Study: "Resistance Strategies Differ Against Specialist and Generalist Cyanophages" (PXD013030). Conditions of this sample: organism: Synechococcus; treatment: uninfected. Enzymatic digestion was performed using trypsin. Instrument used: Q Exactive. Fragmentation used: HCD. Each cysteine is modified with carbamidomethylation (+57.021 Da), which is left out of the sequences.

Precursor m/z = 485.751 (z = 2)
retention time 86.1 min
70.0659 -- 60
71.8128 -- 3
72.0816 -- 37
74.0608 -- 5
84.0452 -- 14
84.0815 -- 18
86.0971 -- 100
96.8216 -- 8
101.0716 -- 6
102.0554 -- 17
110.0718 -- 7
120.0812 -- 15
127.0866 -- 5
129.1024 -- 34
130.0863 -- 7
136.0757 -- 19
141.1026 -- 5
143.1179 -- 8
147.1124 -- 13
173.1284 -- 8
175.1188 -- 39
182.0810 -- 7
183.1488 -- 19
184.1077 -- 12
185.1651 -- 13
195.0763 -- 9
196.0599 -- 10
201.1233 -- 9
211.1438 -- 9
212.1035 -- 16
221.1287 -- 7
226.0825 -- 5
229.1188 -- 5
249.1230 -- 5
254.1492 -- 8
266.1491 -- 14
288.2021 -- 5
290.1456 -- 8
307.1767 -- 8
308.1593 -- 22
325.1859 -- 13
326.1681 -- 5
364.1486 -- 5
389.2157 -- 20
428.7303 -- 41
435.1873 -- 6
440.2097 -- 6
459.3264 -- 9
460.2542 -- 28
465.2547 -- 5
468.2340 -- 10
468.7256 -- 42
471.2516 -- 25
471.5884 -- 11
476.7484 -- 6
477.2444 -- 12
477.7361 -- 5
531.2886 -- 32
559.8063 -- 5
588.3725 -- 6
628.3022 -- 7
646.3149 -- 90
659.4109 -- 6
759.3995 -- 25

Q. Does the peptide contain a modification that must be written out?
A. The answer is no.

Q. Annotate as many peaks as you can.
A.
mz,ion
175.1188,y_1+ +R
290.1456,y_2+ +D
389.2157,y_3+ +V
460.2542,y_4+ +A
531.2886,y_5+ +A
266.1491,y_5++
646.3149,y_6+ +D
759.3995,y_7+ +L
428.7303,y_8++ +P
212.1035,b_2+ +NP
325.1859,b_3+ +L
440.2097,b_4+ +D
628.3022,y_6-H2O+
195.0763,b_2-NH3+
307.1767,b_3-H2O+
308.1593,b_3-NH3+
184.1077,a_2+
476.7484,precursor-H2O++
477.2444,precursor-NH3++
183.1488,internal PL-CO
201.1233,internal LD-CO
211.1438,internal PL
229.1188,internal LD
326.1681,internal PLD
70.0659,imm. P
72.0816,imm. V
86.0971,imm. L/I

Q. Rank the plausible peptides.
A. NPLDAAVDR 99%

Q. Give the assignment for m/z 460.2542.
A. The peak at m/z 460.2542 is assigned to y_4+, which represents the last 4 residues (AVDR), charge 1+.